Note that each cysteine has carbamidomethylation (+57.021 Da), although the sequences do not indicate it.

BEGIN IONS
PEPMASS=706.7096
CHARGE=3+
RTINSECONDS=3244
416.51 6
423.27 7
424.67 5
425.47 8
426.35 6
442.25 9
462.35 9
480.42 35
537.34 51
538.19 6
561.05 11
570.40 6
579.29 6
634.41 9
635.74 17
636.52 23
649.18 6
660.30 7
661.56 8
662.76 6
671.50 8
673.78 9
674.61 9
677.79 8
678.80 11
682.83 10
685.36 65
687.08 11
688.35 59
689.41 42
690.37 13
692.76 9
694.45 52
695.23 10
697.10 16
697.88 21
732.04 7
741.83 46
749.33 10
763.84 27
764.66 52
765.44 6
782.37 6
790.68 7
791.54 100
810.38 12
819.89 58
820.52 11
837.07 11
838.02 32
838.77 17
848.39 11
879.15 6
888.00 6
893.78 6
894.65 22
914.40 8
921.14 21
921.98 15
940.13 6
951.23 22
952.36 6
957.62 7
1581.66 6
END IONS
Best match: DAAVDLKEISEVVLVGGM(ox)TR, highly likely, 90%
Modified residues: oxidation on M18
Mass error: +1.5 ppm
Matched intensity: 42%
Protein: Heat shock 70 kDa protein, mitochondrial, putative (Tb06.4F7.750, Q585X3)
Taxon: Trypanosoma brucei
Precursor neutral mass: 2117.107 Da
Stretches of unproven order: D1-V13, M18-R20
Annotation:
| m/z | ion |
|---|---|
| 423.27 | y3 |
| 480.42 | y4 |
| 537.34 | y5 |
| 636.52 | y6 |
| 749.33 | y7 |
| 685.36 | b13^2 |
| 741.83 | b14^2 |
| 791.54 | b15^2 |
| 819.89 | b16^2 |
| 462.35 | y4-H2O |
| 694.45 | y13-H2O^2 |
| 957.62 | y18-H2O^2 |
| 848.39 | y8 or b17^2 |
| 538.19 | y5 iso1 |

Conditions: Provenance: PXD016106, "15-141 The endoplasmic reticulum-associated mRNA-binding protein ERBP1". This sample is of Trypanosoma brucei origin. The study characterises the Trypanosoma brucei ER-associated mRNA-binding protein ERBP1. Proteins co-purifying with TAP-tagged ERBP1 from bloodstream-form cells were identified by LC-MS in three independent experiments, with TAP-GFP cell lines as control. Tandem affinity purification of TAP-ERBP1 (IgG sepharose, TEV cleavage, calmodulin column, EGTA elution) from bloodstream-form T. brucei; co-purifying proteins analysed by LC-MS on an LTQ Orbitrap; label-free quantification. The sample: material: bloodstream-form cells, affinity-purified protein complexes; extract: tandem affinity purification eluate. The digesting enzyme was trypsin. Instrument used: LTQ Orbitrap. Fragmentation used: CID. Fragment tolerance: 0.5 m/z.